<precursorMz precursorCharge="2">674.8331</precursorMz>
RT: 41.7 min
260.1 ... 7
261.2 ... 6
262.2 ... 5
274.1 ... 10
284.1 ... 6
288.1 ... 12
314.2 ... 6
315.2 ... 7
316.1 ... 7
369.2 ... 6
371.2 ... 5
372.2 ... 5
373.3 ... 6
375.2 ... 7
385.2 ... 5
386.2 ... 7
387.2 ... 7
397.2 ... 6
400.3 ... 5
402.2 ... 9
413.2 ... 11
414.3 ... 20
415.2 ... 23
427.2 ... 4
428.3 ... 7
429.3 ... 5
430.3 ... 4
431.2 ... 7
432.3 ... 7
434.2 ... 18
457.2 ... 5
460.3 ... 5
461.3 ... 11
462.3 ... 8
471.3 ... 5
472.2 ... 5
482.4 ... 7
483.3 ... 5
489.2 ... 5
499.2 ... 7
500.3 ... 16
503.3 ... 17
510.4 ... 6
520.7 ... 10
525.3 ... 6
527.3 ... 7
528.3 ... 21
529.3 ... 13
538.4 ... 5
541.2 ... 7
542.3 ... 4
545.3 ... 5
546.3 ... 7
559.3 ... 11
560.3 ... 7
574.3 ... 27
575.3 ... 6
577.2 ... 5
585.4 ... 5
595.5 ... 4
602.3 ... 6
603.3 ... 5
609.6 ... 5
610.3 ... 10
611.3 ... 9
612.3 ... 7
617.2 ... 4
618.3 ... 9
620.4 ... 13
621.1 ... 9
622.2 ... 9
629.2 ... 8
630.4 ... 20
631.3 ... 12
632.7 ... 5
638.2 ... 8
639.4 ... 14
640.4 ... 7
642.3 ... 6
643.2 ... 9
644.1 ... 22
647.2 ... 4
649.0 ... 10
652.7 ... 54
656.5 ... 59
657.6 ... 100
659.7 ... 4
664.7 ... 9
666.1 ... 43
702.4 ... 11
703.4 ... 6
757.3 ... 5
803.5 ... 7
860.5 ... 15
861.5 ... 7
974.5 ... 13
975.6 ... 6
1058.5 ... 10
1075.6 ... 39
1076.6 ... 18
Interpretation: LC[+57.0215]TNGTQATNLR - very strong, 99%
Mods: carbamidomethylation on C2 | Molecular formula: C53H93N19O20S | Precursor mass error: -3.6 ppm | Matched intensity: 30% | Source protein: Lipoprotein (MXAN_0976, Q1DDN6) | Taxon: Myxococcus xanthus | Neutral mass: 1347.652 Da | Specificity: one end was not made by the enzyme
Peak assignments: 288.1 y(2) +LR, 402.2 y(3) +N, 503.3 y(4) +T, 574.3 y(5) +A, 702.4 y(6) +Q, 803.5 y(7) +T, 860.5 y(8) +G, 974.5 y(9) +N, 1075.6 y(10) +T, 618.3 y(11)++ +C[+57.0215], 274.1 b(2) +LC[+57.0215], 375.2 b(3) +T, 489.2 b(4) +N, 546.3 b(5) +G, 647.2 b(6) +T, 385.2 y(3)-NH3, 1058.5 y(10)-NH3, 471.3 b(4)-H2O, 630.4 b(6)-NH3, 757.3 b(7)-H2O, 461.3 a(4), 666.1 precursor-H2O++, 575.3 y(5) isotope, 703.4 y(6) isotope, 861.5 y(8) isotope, 975.6 y(9) isotope, 1076.6 y(10) isotope

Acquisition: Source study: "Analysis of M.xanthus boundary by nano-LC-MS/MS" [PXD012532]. Biological source: Myxococcus xanthus DK 1622. Proteomics of Myxococcus xanthus colony boundaries formed between wild-type DK1622 and the incompatible immunity mutant ΔMXAN_0049 on agar plates. Cells from the boundary zone are compared with cells from non-boundary interaction zones (DK1622 against DK1622 and ΔMXAN_0049 against ΔMXAN_0049), with three biological replicates each. The sample: strain: DK1622; material: colony cells from interaction zone; medium: CTT agar (1.5%); pairing: wild type with wild type (non-boundary); genotype: wild type. The protein sample was treated with trypsin for digestion. Fragmentation: CID; instrument: LTQ Orbitrap Velos. Low-resolution MS/MS; allow 0.5 m/z on fragment masses.